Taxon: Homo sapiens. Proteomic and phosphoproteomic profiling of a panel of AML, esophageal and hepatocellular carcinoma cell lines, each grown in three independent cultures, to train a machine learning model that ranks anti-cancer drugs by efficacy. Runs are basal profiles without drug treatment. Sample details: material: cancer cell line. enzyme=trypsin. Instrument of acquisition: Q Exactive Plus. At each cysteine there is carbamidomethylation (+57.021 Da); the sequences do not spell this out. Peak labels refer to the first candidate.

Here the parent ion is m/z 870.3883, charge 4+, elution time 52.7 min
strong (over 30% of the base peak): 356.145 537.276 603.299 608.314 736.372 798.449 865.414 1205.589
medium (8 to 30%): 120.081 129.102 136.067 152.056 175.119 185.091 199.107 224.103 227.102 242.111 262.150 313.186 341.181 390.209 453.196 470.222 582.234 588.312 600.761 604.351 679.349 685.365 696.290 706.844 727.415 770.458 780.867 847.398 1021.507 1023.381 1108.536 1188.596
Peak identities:
mz,ion
736.372,y7
865.414,y8
798.449,b8
1205.589,y12
537.276,y4
356.145,int. PEE
608.314,y5
603.299,y12++
227.102,int. PE
588.312,int. PPPPQA
1021.507,y10
390.209,y3
1108.536,y11
679.349,y6
780.867,y15++
199.107,int. PE-CO
120.081,imm F
262.150,y2
470.222,int. PSGVE
175.119,y1
453.196,int. PPEE
727.415,b7
242.111,int. PSG
847.398,y8-H2O
770.458,a8
224.103,int. PSG-H2O
185.091,int. PS
341.181,int. PSGV
Assignment: LPPPPPQAPPEEENES(ph)EPEEPSGVEGAAFQSR
Confidence: 90%
Chemical formula: C147H221N38O58P | Calculated monoisotopic mass: 3477.5250 Da | Intensity explained: 84% | Bonds covered: 14 of 31 | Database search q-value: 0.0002 | Protein match: Lysine-specific histone demethylase 1A (KDM1A, O60341) | Organism: Homo sapiens | Neutral mass: 3477.524 Da | Residues the ladder does not order: L1-Q7, P9-E17, P18-E20, G23-V24